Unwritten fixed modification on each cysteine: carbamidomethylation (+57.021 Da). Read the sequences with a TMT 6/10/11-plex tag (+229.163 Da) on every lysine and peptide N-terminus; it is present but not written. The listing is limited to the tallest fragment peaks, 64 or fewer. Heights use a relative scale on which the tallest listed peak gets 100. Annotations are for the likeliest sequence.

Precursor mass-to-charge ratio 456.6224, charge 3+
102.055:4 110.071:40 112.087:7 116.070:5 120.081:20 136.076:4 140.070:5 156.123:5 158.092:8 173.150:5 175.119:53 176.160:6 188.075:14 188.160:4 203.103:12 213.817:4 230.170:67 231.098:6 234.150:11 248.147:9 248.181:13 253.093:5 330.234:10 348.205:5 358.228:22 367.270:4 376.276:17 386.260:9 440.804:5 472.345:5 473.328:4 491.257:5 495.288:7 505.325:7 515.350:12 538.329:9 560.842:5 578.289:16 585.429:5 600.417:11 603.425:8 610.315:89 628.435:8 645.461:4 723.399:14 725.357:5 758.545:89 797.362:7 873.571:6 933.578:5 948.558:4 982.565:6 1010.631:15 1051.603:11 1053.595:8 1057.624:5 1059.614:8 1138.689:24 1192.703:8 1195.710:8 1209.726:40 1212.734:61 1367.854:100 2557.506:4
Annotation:
175.119  y1 +R
645.461  y3 +LK
758.545  y4 +L
873.571  y5 +D
1010.631  y6 +H
358.228  b1 +Q
495.288  b2 +H
248.147  b2^2
610.315  b3 +D
723.399  b4 +L
158.092  y1-NH3
515.350  y2-NH3
628.435  y3-NH3
330.234  a1
1367.854  precursor
110.071  immonium H
112.087  immonium R-NH3
230.170  whole tag
Best candidate: QHDLLKR (prob. 0.99)
Modified residues: only the fixed ones | Molecular formula: C55[13C]8H108N16[15N]2O15 | Theoretical neutral mass: 1366.8451 Da | Share of listed intensity explained: 56% | Backbone bonds with an ion: 5 of 6 | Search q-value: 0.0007 | Protein match: Pericentriolar material 1 protein (PCM1, Q15154)

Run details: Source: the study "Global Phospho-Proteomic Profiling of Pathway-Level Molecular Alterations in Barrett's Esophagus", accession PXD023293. The material is from Homo sapiens. The sample: material: esophageal biopsy; multiplexed: Barrett's esophagus, paired adjacent normal and non-Barrett's control biopsies. Proteins were digested with trypsin. Data acquired on Q Exactive HF-X. Peaks come from MaxQuant's processed lists, in which most multiply charged fragments are given as 1+.